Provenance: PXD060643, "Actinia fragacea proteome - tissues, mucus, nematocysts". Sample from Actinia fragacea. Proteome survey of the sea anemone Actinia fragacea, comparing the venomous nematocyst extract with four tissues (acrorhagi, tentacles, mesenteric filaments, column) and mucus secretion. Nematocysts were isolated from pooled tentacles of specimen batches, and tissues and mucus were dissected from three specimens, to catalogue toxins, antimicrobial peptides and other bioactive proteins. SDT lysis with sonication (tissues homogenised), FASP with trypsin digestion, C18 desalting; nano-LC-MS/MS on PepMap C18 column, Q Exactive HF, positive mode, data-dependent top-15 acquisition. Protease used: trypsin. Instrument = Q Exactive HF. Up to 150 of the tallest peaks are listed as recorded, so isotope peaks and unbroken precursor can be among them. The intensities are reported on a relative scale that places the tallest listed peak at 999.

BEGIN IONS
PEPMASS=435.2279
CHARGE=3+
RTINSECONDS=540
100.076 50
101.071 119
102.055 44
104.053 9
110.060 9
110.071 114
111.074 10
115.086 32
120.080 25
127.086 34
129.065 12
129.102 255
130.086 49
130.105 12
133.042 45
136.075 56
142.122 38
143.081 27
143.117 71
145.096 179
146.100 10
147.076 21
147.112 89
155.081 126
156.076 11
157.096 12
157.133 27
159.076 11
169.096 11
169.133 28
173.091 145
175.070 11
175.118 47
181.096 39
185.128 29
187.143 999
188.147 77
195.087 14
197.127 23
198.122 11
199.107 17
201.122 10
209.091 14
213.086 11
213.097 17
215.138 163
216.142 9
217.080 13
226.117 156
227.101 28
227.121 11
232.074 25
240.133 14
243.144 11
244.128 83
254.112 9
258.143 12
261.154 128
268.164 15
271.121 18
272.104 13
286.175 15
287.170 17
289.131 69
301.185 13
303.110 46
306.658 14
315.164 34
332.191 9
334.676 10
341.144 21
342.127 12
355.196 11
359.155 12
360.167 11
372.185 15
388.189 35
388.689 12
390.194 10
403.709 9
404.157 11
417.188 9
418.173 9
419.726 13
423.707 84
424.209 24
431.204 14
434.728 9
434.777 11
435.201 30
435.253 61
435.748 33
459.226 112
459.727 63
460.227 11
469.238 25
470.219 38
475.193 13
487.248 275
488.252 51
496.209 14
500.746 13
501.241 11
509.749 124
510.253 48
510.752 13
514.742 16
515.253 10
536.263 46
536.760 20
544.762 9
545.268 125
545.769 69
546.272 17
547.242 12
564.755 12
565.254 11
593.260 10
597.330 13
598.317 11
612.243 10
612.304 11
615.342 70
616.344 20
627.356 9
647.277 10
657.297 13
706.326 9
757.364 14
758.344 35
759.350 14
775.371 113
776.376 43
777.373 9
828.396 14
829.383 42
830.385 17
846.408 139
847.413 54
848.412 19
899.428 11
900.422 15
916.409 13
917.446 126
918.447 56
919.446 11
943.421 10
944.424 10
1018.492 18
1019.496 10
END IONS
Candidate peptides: {"TLATAAC(cam)KPENK": 0.99}
PTMs: carbamidomethylation on C7; Molecular formula: C54H94N16O19S; Error: +1.3 ppm; Share of listed intensity explained: 77%; Backbone bonds with an ion: 10 of 11; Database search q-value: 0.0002; Precursor neutral mass: 1302.662 Da; Termini: one end was not made by the enzyme
Fragment matches:
102.055 → imm E
115.086 → int(AA-CO)
129.102 → y1-H2O
130.086 → y1-NH3
130.105 → y1-H2O isotope
133.042 → imm C(cam)
143.081 → int(AA)
145.096 → int(AT-CO)
146.100 → int(AT-CO) isotope
147.112 → y1
155.081 → int(AT-H2O)
157.133 → int(LA-CO)
173.091 → int(AT)
185.128 → int(LA)
187.143 → a2
188.147 → a2 isotope
197.127 → b2-H2O
199.107 → int(PE-CO)
209.091 → int(PE-H2O)
215.138 → b2
216.142 → b2 isotope
227.101 → int(PE)
232.074 → int(AC(cam))
243.144 → y2-H2O
244.128 → y4 2+
261.154 → y2
268.164 → b3-H2O
286.175 → b3
289.131 → int(C(cam)K)
303.110 → int(AAC(cam))
315.164 → int(ATAA)
341.144 → int(PEN)
355.196 → int(KPE)
360.167 → int(AC(cam)K)
372.185 → y3-H2O
388.189 → y6 2+
388.689 → y6 2+ isotope
390.194 → y3
404.157 → int(TAAC(cam))
423.707 → y7 2+
424.209 → y7 2+ isotope
431.204 → int(AAC(cam)K)
459.226 → y8 2+
459.727 → y8 2+ isotope
460.227 → y8 2+ 2nd isotope
469.238 → y4-H2O
470.219 → y4-NH3
487.248 → y4
488.252 → y4 isotope
500.746 → y9-H2O 2+
501.241 → y9-NH3 2+
509.749 → y9 2+
510.253 → y9 2+ isotope
510.752 → y9 2+ 2nd isotope
536.263 → y10-H2O 2+
536.760 → y10-H2O 2+ isotope
545.268 → y10 2+
545.769 → y10 2+ isotope
546.272 → y10 2+ 2nd isotope
597.330 → y5-H2O
598.317 → y5-NH3
615.342 → y5
616.344 → y5 isotope
757.364 → y6-H2O
758.344 → y6-NH3
759.350 → y6-NH3 isotope
775.371 → y6
776.376 → y6 isotope
777.373 → y6 2nd isotope
828.396 → y7-H2O
829.383 → y7-NH3
830.385 → y7-NH3 isotope
846.408 → y7
847.413 → y7 isotope
848.412 → y7 2nd isotope
899.428 → y8-H2O
900.422 → y8-NH3
917.446 → y8
918.447 → y8 isotope
919.446 → y8 2nd isotope
1018.492 → y9
1019.496 → y9 isotope